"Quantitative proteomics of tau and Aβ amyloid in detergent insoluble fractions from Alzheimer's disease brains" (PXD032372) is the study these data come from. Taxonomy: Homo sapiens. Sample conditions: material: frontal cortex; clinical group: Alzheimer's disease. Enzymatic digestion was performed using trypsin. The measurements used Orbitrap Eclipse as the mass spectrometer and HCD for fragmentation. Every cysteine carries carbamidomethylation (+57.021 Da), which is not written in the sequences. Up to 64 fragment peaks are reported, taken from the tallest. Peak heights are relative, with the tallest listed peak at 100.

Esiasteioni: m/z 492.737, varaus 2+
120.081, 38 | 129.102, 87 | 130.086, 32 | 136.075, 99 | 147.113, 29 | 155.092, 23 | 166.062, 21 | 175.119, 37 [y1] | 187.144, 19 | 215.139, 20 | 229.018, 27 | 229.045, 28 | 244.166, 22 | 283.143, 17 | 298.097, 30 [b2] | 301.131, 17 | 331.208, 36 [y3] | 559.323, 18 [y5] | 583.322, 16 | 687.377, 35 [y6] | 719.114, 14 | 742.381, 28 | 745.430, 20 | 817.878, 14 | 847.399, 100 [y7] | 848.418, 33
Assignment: HCQLDVGR, 0.99
Modifications: only the fixed ones
Calculated mass: 983.4607 Da
Bond coverage: 5 of 7
Source protein: Tripartite motif-containing protein 46 (TRIM46, Q7Z4K8)
Protein positions: 409-416